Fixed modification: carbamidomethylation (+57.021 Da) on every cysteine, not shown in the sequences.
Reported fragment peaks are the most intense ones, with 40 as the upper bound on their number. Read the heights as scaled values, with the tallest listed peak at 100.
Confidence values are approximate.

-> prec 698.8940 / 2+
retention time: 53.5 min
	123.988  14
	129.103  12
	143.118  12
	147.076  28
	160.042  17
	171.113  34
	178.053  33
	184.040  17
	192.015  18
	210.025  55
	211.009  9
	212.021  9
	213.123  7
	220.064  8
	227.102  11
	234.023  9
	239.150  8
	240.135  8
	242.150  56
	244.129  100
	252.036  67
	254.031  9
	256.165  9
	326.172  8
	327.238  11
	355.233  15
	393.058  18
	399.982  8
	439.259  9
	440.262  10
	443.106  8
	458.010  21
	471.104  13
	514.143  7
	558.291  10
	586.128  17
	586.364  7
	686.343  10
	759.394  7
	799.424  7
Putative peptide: VAALIQKLNSDPQ [60%]
Fragment ions:
143.12: a2
147.08: y1
171.11: b2
227.10: y2-NH3
242.15: b3
244.13: y2
256.17: int(AAL)
327.24: a4
355.23: b4

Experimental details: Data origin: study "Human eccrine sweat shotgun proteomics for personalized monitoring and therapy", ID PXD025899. Sample source (organism): Homo sapiens. Recorded for this sample: run type: pooled QC. Proteins were proteolysed with trypsin. Fragmentation was carried out by HCD, with Q Exactive Plus as the instrument.